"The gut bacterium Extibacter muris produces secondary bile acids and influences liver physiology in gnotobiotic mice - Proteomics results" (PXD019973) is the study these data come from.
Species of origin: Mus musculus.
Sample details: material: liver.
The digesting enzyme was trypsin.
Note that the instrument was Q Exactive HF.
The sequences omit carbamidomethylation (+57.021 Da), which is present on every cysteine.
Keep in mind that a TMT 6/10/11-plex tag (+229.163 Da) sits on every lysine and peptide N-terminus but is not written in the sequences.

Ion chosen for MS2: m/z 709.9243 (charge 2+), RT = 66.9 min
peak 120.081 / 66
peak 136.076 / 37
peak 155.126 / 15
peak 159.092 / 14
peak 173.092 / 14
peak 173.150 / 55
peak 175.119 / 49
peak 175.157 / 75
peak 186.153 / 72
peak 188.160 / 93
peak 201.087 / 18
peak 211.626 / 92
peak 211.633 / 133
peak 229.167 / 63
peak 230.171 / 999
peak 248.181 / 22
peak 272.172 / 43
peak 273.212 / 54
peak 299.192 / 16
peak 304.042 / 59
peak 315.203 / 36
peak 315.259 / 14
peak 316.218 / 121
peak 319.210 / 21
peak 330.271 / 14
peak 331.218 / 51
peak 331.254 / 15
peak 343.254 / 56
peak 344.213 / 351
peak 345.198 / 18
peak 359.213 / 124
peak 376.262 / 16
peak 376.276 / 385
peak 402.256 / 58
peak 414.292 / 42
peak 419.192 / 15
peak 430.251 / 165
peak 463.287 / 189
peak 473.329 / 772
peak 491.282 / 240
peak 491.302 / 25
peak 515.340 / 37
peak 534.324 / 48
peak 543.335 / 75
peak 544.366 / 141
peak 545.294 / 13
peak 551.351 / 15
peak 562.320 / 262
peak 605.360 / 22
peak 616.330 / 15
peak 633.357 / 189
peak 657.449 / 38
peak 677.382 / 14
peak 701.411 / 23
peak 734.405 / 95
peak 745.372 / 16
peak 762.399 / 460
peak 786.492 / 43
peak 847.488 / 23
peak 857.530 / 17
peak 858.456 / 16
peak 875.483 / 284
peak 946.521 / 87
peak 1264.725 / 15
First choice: NFAAELAPK, firm, 99%
Share of listed intensity explained: 74%
Bond coverage: 8 of 8
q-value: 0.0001
Source protein: Dehydrogenase/reductase SDR family member 4 (Dhrs4, Q99LB2)
Species: Mus musculus
Neutral mass: 1417.834 Da
Marked peaks:
mz,ion
376.28,y(1) +K
473.33,y(2) +P
544.37,y(3) +A
657.45,y(4) +L
786.49,y(5) +E
857.53,y(6) +A
344.21,b(1) +N
491.28,b(2) +F
562.32,b(3) +A
633.36,b(4) +A
762.40,b(5) +E
875.48,b(6) +L
946.52,b(7) +A
545.29,b(3)-NH3
616.33,b(4)-NH3
745.37,b(5)-NH3
858.46,b(6)-NH3
316.22,a(1)
463.29,a(2)
534.32,a(3)
605.36,a(4)
734.41,a(5)
847.49,a(6)
701.41,p-NH3++
173.09,int AE-CO
201.09,int AE
419.19,int FAAE
120.08,F immonium
230.17,intact tag